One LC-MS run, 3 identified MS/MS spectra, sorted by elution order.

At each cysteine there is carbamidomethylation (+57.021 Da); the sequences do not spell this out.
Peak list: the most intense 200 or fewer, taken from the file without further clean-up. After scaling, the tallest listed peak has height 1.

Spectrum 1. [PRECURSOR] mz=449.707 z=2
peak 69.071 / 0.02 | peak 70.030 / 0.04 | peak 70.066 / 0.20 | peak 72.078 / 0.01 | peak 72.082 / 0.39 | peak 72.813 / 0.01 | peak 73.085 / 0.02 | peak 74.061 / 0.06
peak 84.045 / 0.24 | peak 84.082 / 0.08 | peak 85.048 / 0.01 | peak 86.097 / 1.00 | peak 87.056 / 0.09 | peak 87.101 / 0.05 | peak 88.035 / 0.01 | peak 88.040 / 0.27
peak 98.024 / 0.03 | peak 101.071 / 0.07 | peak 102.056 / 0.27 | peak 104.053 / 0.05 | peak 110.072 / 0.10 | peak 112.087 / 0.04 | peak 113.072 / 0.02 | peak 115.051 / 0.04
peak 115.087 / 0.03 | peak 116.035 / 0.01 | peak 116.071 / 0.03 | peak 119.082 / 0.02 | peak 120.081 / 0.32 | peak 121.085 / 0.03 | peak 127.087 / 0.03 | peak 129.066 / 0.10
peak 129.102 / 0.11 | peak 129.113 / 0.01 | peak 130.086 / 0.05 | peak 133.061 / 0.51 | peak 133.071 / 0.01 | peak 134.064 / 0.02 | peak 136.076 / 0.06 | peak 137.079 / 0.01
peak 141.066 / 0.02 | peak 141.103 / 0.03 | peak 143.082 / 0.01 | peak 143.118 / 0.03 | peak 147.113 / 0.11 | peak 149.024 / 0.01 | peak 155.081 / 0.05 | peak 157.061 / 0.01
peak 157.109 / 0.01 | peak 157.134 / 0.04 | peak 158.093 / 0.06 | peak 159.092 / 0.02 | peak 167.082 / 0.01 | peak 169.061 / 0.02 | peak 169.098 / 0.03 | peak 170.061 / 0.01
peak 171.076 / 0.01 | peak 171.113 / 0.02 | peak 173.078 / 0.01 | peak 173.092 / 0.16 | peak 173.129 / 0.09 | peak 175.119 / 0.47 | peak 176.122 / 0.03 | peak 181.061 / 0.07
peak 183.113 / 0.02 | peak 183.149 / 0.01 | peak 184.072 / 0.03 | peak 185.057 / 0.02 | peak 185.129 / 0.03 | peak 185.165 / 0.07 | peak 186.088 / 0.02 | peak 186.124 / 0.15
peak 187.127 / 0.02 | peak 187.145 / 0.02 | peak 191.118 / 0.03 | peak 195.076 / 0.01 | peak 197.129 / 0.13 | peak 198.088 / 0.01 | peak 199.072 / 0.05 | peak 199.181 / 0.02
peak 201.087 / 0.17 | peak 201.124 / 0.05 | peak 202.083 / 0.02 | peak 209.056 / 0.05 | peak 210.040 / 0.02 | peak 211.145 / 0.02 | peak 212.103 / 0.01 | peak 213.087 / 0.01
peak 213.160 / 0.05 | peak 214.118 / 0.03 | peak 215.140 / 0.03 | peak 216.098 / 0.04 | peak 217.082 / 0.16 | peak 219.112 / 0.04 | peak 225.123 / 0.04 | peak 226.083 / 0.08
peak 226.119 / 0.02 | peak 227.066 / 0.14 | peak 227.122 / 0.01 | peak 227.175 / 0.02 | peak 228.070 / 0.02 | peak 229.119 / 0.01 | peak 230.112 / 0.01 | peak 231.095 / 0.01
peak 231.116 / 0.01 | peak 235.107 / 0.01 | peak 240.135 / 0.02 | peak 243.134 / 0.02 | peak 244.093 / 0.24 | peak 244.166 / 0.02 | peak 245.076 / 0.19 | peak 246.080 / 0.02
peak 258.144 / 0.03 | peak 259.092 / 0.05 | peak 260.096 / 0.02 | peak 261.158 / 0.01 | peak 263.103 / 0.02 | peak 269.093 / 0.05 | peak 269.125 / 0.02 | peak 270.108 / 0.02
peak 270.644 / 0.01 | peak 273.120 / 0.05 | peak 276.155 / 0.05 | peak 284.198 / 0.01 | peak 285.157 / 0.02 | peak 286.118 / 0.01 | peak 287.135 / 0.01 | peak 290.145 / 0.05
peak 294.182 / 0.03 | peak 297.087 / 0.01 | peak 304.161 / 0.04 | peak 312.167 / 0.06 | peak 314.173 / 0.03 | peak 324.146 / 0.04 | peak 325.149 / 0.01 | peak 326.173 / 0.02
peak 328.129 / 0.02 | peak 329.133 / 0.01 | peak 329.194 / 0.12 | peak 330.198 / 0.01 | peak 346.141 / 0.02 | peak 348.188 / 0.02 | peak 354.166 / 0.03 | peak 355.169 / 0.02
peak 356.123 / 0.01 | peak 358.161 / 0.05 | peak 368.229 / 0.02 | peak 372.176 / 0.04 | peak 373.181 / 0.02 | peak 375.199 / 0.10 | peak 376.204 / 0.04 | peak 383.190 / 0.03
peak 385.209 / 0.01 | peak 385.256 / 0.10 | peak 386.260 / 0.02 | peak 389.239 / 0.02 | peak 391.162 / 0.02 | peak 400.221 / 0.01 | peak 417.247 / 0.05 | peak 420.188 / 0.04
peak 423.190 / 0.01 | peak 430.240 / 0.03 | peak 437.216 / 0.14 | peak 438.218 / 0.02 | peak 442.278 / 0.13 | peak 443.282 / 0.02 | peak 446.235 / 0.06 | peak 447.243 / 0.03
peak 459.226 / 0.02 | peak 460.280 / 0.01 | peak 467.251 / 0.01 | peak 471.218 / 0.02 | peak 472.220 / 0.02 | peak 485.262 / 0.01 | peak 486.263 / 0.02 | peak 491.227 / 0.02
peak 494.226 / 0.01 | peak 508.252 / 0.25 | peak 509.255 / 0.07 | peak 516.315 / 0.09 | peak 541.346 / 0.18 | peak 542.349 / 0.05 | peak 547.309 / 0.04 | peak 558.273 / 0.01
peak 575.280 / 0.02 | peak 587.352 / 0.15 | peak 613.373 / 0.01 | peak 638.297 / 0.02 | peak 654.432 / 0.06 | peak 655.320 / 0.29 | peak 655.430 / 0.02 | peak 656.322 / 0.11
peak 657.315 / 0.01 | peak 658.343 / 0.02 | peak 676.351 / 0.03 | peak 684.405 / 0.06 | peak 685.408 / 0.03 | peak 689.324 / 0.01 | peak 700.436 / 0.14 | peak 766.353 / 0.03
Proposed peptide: DQFAFDR, 99%
Fragment annotation:
ion	m/z
imm Q-NH3	84.045
imm Q-NH3 M+1	85.048
a1	88.040
imm Q	101.071
imm R-NH3	112.087
imm F	120.081
imm F M+1	121.085
imm R	129.113
y1-H2O	157.109
y1-NH3	158.093
y1	175.119
y1 M+1	176.122
a2	216.098
b2-H2O	226.083
b2-NH3	227.066
b2-NH3 M+1	228.070
b2	244.093
y2-NH3	273.120
y2	290.145
y6-H2O 2+	383.190
b3	391.162
y3-NH3	420.188
y3	437.216
y3 M+1	438.218
y4-NH3	491.227
y4	508.252
y4 M+1	509.255
y5-NH3	638.297
y5	655.320
y5 M+1	656.322
y6-NH3	766.353

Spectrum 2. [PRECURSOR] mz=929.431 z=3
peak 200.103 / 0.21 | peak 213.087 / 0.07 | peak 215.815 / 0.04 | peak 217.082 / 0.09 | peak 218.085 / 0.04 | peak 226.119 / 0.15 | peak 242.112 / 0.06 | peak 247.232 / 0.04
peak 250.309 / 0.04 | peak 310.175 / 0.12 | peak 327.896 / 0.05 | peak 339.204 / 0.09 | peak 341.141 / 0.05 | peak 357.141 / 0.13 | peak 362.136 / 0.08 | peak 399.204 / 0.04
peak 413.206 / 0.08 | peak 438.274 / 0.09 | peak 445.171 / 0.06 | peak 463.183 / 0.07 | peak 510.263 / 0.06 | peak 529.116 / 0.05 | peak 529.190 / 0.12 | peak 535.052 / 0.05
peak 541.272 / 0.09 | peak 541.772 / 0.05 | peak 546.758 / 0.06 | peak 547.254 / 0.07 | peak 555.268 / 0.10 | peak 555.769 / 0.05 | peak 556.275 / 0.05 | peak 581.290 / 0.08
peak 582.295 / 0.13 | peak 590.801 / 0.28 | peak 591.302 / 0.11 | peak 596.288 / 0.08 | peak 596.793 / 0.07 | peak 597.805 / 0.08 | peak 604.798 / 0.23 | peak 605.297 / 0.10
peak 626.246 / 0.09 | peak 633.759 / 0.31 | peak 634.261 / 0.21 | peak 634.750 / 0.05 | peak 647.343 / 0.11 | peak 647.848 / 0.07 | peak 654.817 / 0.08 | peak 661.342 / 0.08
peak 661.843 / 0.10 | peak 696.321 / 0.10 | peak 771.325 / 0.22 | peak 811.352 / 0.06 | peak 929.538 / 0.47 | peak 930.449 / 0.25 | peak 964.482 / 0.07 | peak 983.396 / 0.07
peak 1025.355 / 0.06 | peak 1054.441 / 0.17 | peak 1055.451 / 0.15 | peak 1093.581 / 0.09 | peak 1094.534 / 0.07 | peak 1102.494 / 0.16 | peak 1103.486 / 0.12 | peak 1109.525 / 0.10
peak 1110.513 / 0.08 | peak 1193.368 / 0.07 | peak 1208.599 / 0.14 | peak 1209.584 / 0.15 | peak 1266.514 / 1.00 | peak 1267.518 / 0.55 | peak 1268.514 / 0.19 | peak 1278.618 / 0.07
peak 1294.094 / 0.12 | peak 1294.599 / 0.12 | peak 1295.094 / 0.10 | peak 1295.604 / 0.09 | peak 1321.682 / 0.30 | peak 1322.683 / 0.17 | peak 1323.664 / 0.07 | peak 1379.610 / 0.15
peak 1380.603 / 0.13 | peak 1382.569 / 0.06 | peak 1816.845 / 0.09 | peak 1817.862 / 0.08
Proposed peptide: AQPGSDGDNKPQLVIPDAGDDDAAEYK, 90%
Fragment annotation:
ion	m/z
b2	200.103
internal PGS	242.112
y2	310.175
internal PQL	339.204
internal PGSD	357.141
internal PQLV	438.274
y4	510.263
internal PGSDGD	529.190
y5	581.290
y12 2+	633.759
y12 2+ M+1	634.261
b13 2+	654.817
y6	696.321
y7	811.352
y18-NH3 2+	964.482
y9	983.396
y10	1054.441
y10 M+1	1055.451
y12	1266.514
y12 M+1	1267.518
y12 M+2	1268.514
y25 2+	1294.094
y25 2+ M+1	1294.599
y25 2+ M+2	1295.094
y25 2+ M+3	1295.604
y13	1379.610
y13 M+1	1380.603
y17	1816.845
y17 M+1	1817.862

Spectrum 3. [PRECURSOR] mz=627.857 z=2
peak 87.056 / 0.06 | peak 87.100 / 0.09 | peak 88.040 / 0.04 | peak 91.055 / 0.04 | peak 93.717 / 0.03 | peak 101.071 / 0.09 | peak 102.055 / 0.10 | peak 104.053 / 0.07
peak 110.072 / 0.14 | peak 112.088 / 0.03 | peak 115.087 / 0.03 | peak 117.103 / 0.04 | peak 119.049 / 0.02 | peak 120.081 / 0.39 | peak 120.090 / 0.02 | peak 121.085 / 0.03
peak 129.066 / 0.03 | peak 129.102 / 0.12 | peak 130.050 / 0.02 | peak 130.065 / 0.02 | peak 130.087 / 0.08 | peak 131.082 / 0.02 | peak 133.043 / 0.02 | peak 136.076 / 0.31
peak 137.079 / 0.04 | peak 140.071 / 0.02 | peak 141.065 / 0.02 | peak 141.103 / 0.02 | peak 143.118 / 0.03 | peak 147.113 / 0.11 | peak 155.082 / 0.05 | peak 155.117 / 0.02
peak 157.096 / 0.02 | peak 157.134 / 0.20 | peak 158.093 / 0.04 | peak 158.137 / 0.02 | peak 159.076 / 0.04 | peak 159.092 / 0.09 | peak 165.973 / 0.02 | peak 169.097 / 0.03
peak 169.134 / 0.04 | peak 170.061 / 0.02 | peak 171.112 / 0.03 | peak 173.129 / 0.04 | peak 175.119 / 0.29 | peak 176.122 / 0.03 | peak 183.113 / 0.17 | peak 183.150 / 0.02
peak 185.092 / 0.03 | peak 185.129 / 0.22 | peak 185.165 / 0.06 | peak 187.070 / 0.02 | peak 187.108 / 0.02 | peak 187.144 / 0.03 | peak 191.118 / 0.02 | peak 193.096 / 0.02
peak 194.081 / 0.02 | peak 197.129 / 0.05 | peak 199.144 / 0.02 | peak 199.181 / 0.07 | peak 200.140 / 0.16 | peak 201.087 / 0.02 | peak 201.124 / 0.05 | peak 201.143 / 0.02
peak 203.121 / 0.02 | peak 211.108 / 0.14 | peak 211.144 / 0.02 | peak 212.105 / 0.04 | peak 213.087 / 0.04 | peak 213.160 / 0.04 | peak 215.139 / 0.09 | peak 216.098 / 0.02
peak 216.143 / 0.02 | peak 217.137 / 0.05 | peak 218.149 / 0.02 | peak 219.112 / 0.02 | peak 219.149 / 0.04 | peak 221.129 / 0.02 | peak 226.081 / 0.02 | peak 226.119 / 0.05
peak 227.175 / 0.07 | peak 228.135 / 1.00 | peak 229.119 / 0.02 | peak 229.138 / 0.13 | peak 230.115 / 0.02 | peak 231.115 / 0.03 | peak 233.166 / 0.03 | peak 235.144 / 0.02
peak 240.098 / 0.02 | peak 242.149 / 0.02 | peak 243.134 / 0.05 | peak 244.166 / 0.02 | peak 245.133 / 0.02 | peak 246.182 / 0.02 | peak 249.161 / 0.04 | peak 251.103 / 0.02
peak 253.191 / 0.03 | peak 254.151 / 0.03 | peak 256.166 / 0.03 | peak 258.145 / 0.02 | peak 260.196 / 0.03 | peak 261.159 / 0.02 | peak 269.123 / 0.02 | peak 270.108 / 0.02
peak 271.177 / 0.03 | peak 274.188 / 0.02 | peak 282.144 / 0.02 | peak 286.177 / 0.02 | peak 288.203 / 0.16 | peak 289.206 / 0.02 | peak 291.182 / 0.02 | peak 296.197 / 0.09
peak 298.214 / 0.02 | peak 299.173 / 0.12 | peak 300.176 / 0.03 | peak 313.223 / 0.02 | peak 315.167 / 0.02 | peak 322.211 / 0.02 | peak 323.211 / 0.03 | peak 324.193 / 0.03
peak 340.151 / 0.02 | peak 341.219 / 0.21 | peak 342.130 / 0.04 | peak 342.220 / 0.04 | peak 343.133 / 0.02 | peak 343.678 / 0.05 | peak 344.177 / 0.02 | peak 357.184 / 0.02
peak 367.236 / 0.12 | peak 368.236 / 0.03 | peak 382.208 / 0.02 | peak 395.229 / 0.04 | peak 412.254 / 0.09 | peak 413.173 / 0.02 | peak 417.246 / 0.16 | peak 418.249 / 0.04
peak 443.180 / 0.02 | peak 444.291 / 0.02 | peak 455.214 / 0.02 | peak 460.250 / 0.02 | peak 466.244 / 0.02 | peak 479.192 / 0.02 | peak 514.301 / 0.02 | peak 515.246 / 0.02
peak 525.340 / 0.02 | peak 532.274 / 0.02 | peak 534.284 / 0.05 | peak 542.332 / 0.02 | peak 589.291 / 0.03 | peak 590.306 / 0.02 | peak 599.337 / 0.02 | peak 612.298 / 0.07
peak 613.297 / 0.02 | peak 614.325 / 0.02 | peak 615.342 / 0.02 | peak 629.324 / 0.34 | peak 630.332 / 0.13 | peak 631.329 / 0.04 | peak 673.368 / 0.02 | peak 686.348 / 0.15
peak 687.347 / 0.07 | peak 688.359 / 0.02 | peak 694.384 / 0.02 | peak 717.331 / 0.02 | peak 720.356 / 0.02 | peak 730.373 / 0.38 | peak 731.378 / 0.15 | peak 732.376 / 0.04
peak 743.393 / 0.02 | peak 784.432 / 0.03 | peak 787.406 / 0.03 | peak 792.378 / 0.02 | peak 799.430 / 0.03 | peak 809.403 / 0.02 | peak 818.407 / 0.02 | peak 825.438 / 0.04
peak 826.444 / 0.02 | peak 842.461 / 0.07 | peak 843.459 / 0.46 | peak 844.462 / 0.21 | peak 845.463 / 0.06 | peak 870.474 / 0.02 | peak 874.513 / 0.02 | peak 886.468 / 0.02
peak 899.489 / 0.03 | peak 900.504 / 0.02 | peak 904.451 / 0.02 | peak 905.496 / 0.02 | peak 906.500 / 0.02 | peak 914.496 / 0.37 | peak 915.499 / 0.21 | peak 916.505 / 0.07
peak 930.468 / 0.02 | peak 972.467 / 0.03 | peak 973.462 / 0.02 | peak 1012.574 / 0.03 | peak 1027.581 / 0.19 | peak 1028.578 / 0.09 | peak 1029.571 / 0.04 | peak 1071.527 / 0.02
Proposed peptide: LNLALTPDELR, 99%
Fragment annotation:
ion	m/z
imm N	87.056
imm D	88.040
imm E	102.055
imm R-NH3	112.088
internal LA-CO	157.134
y1-NH3	158.093
internal LA-CO M+1	158.137
y1	175.119
y1 M+1	176.122
internal PD-CO	185.092
internal LA	185.129
internal LT-CO	187.144
internal LT-H2O	197.129
a2	200.140
a2 M+1	201.143
b2-NH3	211.108
internal PD	213.087
internal LT	215.139
internal LT M+1	216.143
b2	228.135
b2 M+1	229.138
internal EL	243.134
y2-NH3	271.177
internal ALT	286.177
y2	288.203
y2 M+1	289.206
internal LAL	298.214
internal NLA	299.173
internal NLA M+1	300.176
a3	313.223
y5 2+	315.167
b3-H2O	323.211
b3-NH3	324.193
b3	341.219
internal PDE	342.130
b3 M+1	342.220
internal PDE M+1	343.133
b4-NH3	395.229
b4	412.254
y3	417.246
y3 M+1	418.249
internal TPDE	443.180
internal PDEL	455.214
y4-NH3	515.246
b5	525.340
y4	532.274
y5-NH3	612.298
y5-NH3 M+1	613.297
y6	730.373
y6 M+1	731.378
y6 M+2	732.376
y7	843.459
y7 M+1	844.462
y7 M+2	845.463
y8	914.496
y8 M+1	915.499
y8 M+2	916.505
y9	1027.581
y9 M+1	1028.578

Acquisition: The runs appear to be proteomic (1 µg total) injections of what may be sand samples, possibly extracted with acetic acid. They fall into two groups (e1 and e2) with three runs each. Proteolytic enzyme: trypsin. Peptides were fragmented with HCD.